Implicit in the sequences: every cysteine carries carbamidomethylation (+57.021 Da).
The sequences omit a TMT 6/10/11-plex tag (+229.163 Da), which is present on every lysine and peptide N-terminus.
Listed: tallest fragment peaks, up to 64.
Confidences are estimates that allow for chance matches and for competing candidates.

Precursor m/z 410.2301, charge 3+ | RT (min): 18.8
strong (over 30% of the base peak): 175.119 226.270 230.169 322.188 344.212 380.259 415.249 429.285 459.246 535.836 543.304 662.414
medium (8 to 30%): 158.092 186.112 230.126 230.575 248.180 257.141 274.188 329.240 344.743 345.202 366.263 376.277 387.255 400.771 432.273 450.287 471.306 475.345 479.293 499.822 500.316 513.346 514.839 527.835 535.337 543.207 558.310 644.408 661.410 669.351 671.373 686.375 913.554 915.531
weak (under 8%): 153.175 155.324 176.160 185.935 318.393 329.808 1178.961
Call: NAQQVHFR
How sure: 99%
Alternative assignments: none
Calculated monoisotopic mass: 1227.6675 Da
Error: +0.8 ppm
Explained intensity: 42%
Cleavages seen: 7 of 7
Species: Homo sapiens
Observed mass: 1227.668 Da
Residues the ladder does not order: none
Peak labels: 175.119: y1; 230.169: intact tag; 415.249: b2; 344.212: b1; 459.246: y3; 543.304: b3; 322.188: y2; 158.092: y1-NH3; 558.310: y4; 671.373: b4; 387.255: a2; 230.126: y3^2; 669.351: y5-NH3; 686.375: y5

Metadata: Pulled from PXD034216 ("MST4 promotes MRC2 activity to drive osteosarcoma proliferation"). Organism of origin: Homo sapiens. Sample conditions: strain: SaOS-2; material: osteosarcoma cells; tmt mix: MST4 overexpression and empty vector control, three replicates each. The proteins had been digested by trypsin. Fragmentation was carried out by HCD, with Orbitrap Fusion as the instrument.